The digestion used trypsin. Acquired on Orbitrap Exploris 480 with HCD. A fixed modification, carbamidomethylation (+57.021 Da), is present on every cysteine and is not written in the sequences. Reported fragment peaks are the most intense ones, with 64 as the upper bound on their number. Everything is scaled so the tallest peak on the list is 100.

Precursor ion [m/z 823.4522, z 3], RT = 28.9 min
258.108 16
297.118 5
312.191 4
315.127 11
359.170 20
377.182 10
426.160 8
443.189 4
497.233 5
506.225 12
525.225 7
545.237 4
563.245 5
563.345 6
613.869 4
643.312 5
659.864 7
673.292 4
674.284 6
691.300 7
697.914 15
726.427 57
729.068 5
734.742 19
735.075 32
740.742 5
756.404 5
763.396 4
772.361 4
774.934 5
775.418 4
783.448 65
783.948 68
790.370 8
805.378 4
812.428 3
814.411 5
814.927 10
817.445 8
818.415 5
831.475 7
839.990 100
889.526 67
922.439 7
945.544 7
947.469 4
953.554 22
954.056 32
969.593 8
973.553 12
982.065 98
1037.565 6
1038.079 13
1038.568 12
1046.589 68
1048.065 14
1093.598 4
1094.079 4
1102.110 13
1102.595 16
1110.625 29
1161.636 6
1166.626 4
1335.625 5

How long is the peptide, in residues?
Number of residues: 23.

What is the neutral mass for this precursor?
Take the m/z, subtract 1.00728, multiply what remains by 3, and you get 2467.335 Da.

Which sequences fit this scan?
FTQEGQVLNGPATRPLAAFPVVR (99%)

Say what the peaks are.
m/z 969.59: y9
m/z 563.35: y10^2 +R
m/z 613.87: y11^2 +T
m/z 697.91: y13^2 +PA
m/z 726.43: y14^2 +G
m/z 783.45: y15^2 +N
m/z 839.99: y16^2 +L
m/z 889.53: y17^2 +V
m/z 953.55: y18^2 +Q
m/z 982.07: y19^2 +G
m/z 1046.59: y20^2 +E
m/z 1110.63: y21^2 +Q
m/z 740.74: y21^3
m/z 377.18: b3 +FTQ
m/z 506.23: b4 +E
m/z 563.25: b5 +G
m/z 691.30: b6 +Q
m/z 790.37: b7 +V
m/z 774.93: y15-NH3^2
m/z 831.48: y16-NH3^2
m/z 973.55: y19-NH3^2
m/z 1038.08: y20-NH3^2
m/z 1102.11: y21-NH3^2
m/z 359.17: b3-H2O
m/z 545.24: b5-H2O
m/z 673.29: b6-H2O
m/z 674.28: b6-NH3
m/z 772.36: b7-H2O
m/z 817.45: precursor-H2O^3
m/z 258.11: internal-QE
m/z 297.12: internal-QEG-H2O
m/z 315.13: internal-QEG
m/z 443.19: internal-QEGQ
m/z 783.95: y15^2 13C
m/z 954.06: y18^2 13C